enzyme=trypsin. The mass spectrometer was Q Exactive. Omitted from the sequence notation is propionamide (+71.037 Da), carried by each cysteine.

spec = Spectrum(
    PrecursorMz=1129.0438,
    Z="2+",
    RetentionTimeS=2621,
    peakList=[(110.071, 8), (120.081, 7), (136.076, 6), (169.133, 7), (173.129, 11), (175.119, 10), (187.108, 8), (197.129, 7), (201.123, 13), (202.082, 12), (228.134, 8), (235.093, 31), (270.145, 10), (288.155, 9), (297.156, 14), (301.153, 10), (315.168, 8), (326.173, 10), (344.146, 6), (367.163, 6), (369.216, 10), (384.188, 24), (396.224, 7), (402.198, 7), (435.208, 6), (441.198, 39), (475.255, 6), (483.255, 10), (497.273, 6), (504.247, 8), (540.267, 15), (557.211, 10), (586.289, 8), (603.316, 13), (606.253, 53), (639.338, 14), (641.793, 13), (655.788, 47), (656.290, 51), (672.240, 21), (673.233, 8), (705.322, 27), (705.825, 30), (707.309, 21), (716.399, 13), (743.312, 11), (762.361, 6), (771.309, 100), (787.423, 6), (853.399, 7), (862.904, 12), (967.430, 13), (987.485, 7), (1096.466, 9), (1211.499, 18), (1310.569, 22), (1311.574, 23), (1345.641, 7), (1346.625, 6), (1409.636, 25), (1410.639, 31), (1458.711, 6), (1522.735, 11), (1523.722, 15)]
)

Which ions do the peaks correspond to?
110.071 → Imm-H
169.133 → internal VP-CO
173.129 → internal VT-CO
187.108 → internal SV
197.129 → internal VP
201.123 → internal VT
202.082 → internal NS
228.134 → internal IN
235.093 → y2
270.145 → internal SVT-H2O
288.155 → internal SVT
297.156 → internal INS-H2O
301.153 → internal NSV
315.168 → internal INS
326.173 → internal PVE
344.146 → internal VED
402.198 → internal NSVT
435.208 → y4
441.198 → internal PVED
540.267 → internal PVEDV
557.211 → b5
606.253 → b11^2
639.338 → internal PVEDVV
655.788 → b12^2
656.290 → b12^2 isotope
672.240 → b6
705.322 → b13^2
705.825 → b13^2 isotope
707.309 → b7-CH4SO
743.312 → a7
771.309 → b7
853.399 → b16-H2O^2
967.430 → b9
1096.466 → b10
1211.499 → b11
1310.569 → b12
1311.574 → b12 isotope
1345.641 → b13-CH4SO
1409.636 → b13
1410.639 → b13 isotope

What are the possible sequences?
{"SGM(+15.99)HQDVPVEDVVINSVTVSE": 0.99}

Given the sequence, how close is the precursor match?
From the calculated m/z, 1129.0363, an error of +6.7 ppm follows.

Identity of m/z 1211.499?
The annotation at m/z 1211.499 is b11, which stands for the first 11 residues (SGMHQDVPVED), charge 1+.